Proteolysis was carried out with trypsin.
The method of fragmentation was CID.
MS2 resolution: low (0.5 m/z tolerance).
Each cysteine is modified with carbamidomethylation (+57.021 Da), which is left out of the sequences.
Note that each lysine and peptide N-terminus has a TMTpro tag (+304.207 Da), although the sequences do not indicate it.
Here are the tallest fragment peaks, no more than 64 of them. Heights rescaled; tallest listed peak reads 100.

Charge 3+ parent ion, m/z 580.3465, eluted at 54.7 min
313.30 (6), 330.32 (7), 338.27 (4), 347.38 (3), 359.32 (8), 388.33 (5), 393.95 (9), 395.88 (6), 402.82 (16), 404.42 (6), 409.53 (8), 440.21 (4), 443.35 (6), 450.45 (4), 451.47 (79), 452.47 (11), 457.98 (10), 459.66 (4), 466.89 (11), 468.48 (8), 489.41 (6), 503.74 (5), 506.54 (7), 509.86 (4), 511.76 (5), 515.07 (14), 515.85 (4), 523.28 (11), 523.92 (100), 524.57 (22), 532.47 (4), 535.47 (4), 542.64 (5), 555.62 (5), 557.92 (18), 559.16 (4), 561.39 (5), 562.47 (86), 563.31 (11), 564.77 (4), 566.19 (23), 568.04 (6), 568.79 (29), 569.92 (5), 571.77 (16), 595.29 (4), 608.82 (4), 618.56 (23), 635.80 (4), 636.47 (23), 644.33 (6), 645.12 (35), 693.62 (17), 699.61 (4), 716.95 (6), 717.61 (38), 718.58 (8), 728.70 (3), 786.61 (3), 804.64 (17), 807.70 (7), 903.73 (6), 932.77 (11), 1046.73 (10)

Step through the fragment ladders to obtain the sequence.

The precursor's neutral mass is 1738.018 Da, given m/z 580.3465 and charge 3+.

Reading the y ions from the C-terminus, with water plus a proton (19.018) as the start:
y1 451.47: +432.45 = K(+304.21)
y3 693.62: +242.15 = a mass that would fit E + L/I, or N + Q
y4 807.70: +114.08 = N
Remainder from the last y ion to MH+: 931.32 = an unresolved gap

b series, N-terminal end first, starting from the mass of a proton (1.007):
b2 489.41: +488.40 = a mass that would fit A + L/I, or P + S, after taking off the terminal +304.21
b3 618.56: +129.15 = E
b4 717.61: +99.05 = V
b5 804.64: +87.03 = S
b6 932.77: +128.13 = Q
b7 1046.73: +113.96 = N
Gap from the last b ion to MH+ - H2O: 674.28 = an unresolved gap

These singly charged ions give only part of the sequence: (488.40 Da)EVSQN(242.15 Da)K.

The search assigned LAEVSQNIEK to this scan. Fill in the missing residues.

- [+304.2071]-LA: calculated 488.328, observed 488.40
- IE: calculated 242.127, observed 242.15
Total: 1738.012 Da calculated, 1738.018 Da from the precursor.

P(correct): 0.99
Assignments:
- 523.92: b7(2+)
- 562.47: y2-H2O
- 451.47: y1
- 717.61: b4
- 645.12: b9(2+)
- 618.56: b3
- 804.64: b5
- 693.62: y3
- 402.82: b5(2+)
- 571.77: b8-H2O(2+)
- 515.07: b7-H2O(2+)
- 563.31: y2-H2O+i
- 932.77: b6
- 452.47: y1+i
- 466.89: b6(2+)
- 1046.73: b7
- 457.98: b6-H2O(2+)
- 393.95: b5-H2O(2+)
- 468.48: y5(2+)
- 718.58: b4+i
- 807.70: y4
- 404.42: y4(2+)
- 489.41: b2
- 699.61: b4-H2O
- 347.38: y3(2+)
- 786.61: b5-H2O